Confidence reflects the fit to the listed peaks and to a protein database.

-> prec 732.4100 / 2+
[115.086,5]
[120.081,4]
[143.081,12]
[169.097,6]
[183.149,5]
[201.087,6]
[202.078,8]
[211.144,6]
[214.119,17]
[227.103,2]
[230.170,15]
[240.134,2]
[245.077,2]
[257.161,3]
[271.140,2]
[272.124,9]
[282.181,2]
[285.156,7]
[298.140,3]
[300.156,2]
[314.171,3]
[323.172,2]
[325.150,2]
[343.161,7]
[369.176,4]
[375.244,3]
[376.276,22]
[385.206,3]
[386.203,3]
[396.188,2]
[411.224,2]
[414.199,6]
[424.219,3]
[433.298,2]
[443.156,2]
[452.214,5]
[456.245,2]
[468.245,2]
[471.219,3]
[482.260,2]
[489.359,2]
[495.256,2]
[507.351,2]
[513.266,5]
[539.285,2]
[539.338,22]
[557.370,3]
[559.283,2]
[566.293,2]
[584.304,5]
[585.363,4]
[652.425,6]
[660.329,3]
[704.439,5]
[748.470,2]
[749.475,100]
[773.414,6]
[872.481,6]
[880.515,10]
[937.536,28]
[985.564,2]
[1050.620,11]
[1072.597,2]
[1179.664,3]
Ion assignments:
y1 376.28
y2 539.34
y3 652.43
y4 749.48
y5 880.52
y6 937.54
y7 1050.62
y8 1179.66
b2 143.08
b3 214.12
b4 285.16
b5 414.20
b7 584.30
b5-H2O 396.19
b7-H2O 566.29
a2 115.09
a4 257.16
a5 386.20
int(PL-CO) 183.15
int(AE) 201.09
int(PL) 211.14
int(AAE) 272.12
int(ELG) 300.16
int(AEL) 314.17
int(AAAE) 343.16
int(AAEL) 385.21
whole tag 230.17
Ranked matches: {"AAAAELGMPLYK[+229.1629]": 0.99}
Mods: a TMT 6/10/11-plex tag on K12 | Elemental formula: C64[13C]4H111N14[15N]O18S | Monoisotopic mass: 1462.8057 Da | Matched intensity: 74% | Backbone bonds with an ion: 10 of 11 | Neutral mass: 1462.805 Da

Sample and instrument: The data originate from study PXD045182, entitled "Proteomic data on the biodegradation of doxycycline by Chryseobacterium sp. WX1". Biological source: Chryseobacterium sp. P567. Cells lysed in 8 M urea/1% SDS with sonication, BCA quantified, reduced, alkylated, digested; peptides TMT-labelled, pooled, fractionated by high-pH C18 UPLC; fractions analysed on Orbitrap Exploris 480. Recorded for this sample: strain: WX1; material: cells; time: 24 h; medium: doxycycline degradation medium. Enzymatic digestion was performed using trypsin. Fragmentation by HCD; spectra measured on Orbitrap Exploris 480.